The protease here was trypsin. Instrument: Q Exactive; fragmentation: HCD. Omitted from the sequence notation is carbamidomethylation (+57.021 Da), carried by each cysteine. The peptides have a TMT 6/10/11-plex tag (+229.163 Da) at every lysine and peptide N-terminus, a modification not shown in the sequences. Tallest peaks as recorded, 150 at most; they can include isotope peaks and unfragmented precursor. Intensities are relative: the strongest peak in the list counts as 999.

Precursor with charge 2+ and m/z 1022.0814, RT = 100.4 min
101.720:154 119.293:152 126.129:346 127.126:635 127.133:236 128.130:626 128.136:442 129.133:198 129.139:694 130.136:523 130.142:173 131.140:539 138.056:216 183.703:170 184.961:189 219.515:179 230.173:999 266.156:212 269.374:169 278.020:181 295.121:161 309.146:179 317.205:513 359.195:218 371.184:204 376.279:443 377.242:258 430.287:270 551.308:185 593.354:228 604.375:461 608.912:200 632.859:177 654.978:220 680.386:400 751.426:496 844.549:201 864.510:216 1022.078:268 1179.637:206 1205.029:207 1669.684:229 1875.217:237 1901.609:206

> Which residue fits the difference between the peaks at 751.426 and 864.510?
Between the peaks lies a gap of 113.084, matching leucine or isoleucine (L/I), for which the residue mass is 113.084.

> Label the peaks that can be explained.
reporter ion at 126.129; reporter ion at 127.126; reporter ion at 127.133; reporter ion at 128.130; reporter ion at 128.136; reporter ion at 129.133; reporter ion at 129.139; reporter ion at 130.136; reporter ion at 130.142; reporter ion at 131.140; intact tag at 230.173; b1 at 317.205; int(SAIS) at 359.195; y1 at 376.279; b2 at 430.287; b3 at 593.354; y3 at 604.375; b4 at 680.386; b5 at 751.426; b6 at 864.510; precursor++ at 1022.078; y8 at 1179.637

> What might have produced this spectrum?
SLYSAISLFNNPMK - secure